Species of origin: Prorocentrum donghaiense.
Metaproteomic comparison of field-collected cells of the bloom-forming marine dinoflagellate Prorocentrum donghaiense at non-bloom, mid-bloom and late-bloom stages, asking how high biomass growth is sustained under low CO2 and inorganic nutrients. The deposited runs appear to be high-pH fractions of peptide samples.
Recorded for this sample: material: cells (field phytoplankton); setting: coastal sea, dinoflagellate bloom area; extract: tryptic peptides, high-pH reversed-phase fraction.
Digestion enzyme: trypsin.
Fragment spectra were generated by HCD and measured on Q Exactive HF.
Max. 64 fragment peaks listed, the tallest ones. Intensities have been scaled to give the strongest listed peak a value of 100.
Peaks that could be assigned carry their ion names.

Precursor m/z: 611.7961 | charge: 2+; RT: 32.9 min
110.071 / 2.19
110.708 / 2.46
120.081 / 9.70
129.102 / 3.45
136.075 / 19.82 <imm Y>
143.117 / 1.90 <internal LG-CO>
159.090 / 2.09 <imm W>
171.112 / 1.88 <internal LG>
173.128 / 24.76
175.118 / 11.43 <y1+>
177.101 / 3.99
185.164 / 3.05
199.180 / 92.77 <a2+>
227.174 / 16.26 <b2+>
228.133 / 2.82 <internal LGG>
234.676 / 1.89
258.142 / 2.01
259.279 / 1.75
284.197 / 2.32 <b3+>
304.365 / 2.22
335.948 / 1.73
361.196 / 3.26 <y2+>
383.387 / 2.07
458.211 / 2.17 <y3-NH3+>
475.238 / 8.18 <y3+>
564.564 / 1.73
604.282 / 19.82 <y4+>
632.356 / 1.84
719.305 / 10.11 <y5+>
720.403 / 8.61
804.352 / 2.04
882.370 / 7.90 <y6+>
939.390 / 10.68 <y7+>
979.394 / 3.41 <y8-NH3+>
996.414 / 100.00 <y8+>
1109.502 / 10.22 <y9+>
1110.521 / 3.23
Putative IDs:
- LLGGYDENWR (very strong)
PTMs: none; Mass error: -0.2 ppm; Share of listed intensity explained: 81%; Backbone bonds with an ion: 9 of 9; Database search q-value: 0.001; Neutral mass: 1221.578 Da; Cleavage: one end was not made by the enzyme; Order not fixed by the main ion series: none